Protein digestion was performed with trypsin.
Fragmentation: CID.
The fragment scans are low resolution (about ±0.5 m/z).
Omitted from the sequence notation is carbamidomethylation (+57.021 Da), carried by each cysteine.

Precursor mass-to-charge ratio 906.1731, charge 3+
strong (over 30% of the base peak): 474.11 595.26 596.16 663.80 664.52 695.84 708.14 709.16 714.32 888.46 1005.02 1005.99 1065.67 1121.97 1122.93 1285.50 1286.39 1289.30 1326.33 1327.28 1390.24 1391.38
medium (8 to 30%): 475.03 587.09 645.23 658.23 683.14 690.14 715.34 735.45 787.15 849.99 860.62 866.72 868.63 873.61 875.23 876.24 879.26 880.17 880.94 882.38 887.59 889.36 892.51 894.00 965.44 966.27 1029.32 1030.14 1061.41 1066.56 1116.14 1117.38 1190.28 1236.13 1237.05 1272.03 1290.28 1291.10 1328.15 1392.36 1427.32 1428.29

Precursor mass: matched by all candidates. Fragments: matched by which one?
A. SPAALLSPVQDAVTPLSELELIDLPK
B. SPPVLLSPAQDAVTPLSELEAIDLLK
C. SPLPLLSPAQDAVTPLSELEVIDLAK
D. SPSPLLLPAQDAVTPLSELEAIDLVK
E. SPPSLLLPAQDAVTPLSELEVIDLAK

D fits best.

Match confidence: 99%
Labelled peaks: {"y4": 474.11, "y5": 587.09, "y6": 658.23, "y7": 787.15, "y9": 1029.32, "y10": 1116.14, "y12": 1326.33, "y12++": 663.80, "y13++": 714.32, "y19++": 1005.02, "y20++": 1061.41, "b6": 595.26, "b7": 708.14, "b9": 876.24, "b12": 1190.28, "b13": 1289.30, "b13++": 645.23, "b14++": 695.84, "b19++": 965.44, "b21++": 1065.67, "b22++": 1121.97, "b24++": 1236.13, "b25++": 1285.50, "y8-H2O": 882.38, "b7-H2O": 690.14, "y4 M+1": 475.03, "b7 M+1": 709.16, "b13 M+1": 1290.28, "y12 M+1": 1327.28}